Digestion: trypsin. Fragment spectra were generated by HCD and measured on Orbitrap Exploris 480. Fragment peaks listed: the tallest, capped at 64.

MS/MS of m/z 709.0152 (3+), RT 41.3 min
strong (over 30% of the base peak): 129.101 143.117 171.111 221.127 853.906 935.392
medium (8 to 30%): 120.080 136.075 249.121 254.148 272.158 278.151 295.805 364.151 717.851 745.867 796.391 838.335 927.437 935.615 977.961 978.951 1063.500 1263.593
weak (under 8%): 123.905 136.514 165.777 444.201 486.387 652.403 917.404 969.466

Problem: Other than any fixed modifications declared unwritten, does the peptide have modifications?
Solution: Modifications to report: none.

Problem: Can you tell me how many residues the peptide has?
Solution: Residues: 21.

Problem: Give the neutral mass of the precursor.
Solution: 2124.024 Da; that is (m/z − 1.00728) times 3.

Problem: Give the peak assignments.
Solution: 278.151 = y2 +MK; 838.335 = y8; 935.392 = y9 +P; 1263.593 = y12 +SLK; 745.867 = y15(2+) +GGI; 796.391 = y16(2+) +T; 853.906 = y17(2+) +D; 927.437 = y18(2+) +F; 977.961 = y19(2+) +T; 171.111 = b2 +GI; 272.158 = b3 +T; 129.101 = y1-H2O; 254.148 = b3-H2O; 143.117 = a2; 221.127 = TF-CO internal; 249.121 = TF internal; 364.151 = TFD internal; 120.080 = imm F

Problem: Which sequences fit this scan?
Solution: GITFDTGGISLKPGAGMDEMK
Confidence: near certain, 99%
Also possible: none

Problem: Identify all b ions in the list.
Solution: b2 and b3.

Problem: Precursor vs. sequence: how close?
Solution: The error is +0.3 ppm, given a calculated m/z of 709.0150.

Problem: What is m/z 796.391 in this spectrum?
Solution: The m/z 796.391 peak is y16(2+), meaning the last 16 residues (TGGISLKPGAGMDEMK), charge 2+.

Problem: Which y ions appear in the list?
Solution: y2, y8, y9, y12, y15, y16, y17, y18 and y19.